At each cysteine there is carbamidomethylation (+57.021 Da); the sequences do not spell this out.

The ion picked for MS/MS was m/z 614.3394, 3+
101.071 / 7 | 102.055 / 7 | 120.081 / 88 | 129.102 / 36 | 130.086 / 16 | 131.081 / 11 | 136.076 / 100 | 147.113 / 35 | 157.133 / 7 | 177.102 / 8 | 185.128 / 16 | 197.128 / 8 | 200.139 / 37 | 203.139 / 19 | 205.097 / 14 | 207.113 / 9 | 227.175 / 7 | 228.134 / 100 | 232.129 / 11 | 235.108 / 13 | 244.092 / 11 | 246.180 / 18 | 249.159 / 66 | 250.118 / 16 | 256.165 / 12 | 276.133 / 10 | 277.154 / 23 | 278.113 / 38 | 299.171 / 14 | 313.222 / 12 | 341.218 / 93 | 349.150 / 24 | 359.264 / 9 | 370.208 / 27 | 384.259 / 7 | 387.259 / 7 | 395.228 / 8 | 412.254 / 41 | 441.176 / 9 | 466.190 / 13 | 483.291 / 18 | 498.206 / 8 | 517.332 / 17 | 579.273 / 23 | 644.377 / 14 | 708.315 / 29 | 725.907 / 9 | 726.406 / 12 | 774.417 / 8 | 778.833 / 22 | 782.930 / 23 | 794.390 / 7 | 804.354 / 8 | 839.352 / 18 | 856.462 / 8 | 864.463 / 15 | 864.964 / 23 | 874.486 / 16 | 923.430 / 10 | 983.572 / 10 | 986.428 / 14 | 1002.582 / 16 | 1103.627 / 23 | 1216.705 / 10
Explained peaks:
147.113,y1
246.180,y2
359.264,y3
517.332,y5
874.486,y8
1002.582,y9
1103.627,y10
1216.705,y11
644.377,y12^2
725.907,y13^2
782.930,y14^2
864.463,y15^2
277.154,b2
129.102,y1-H2O
130.086,y1-NH3
774.417,y14-NH3^2
249.159,a2
349.150,int NYA
441.176,int YNY
102.055,Imm-E
136.076,Imm-Y
726.406,y13^2 M+1
864.964,y15^2 M+1
Match: IYNYALTKDEISALVK - near certain
PTMs: none | Formula: C85H137N19O26 | Matched intensity: 39% | Cleavages seen: 12 of 15 | Source protein: Uncharacterized protein LOC116289442 (LOC116289442, A0A6P8H761) | Position in protein: 234-249

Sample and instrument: Species of origin: Actinia fragacea. Proteins were proteolysed with trypsin. Acquisition was done on Q Exactive HF.